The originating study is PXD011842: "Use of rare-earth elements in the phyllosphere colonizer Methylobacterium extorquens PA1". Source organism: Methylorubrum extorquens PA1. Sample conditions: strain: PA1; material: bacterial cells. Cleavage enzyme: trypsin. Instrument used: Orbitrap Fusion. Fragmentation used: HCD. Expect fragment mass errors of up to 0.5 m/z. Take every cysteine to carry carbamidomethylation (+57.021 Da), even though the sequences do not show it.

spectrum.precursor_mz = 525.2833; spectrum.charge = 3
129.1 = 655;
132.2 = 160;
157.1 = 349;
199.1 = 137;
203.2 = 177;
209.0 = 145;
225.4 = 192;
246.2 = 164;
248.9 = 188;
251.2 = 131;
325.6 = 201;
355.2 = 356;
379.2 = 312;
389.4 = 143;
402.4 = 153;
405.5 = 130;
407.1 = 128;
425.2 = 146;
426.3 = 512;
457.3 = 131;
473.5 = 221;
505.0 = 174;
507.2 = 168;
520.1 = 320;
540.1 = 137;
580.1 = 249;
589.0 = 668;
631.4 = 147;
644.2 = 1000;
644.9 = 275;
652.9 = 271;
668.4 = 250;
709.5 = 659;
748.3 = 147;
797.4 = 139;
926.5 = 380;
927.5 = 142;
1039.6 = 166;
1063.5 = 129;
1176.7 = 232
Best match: [Carbamyl]-LLQHIEEEIAHAK (confidence 80%)
Precursor neutral mass: 1572.828 Da
Labelled peaks: 355.2 = y_3, 426.3 = y_4, 668.4 = y_6, 797.4 = y_7, 926.5 = y_8, 1039.6 = y_9, 520.1 = y_9++, 1176.7 = y_10, 589.0 = y_10++, 652.9 = y_11++, 709.5 = y_12++, 473.5 = y_12+++, 157.1 = b_1, 389.4 = b_6++, 580.1 = y_10-H2O++, 631.4 = b_5-NH3, 129.1 = a_1 or y_1-H2O, 927.5 = y_8 isotope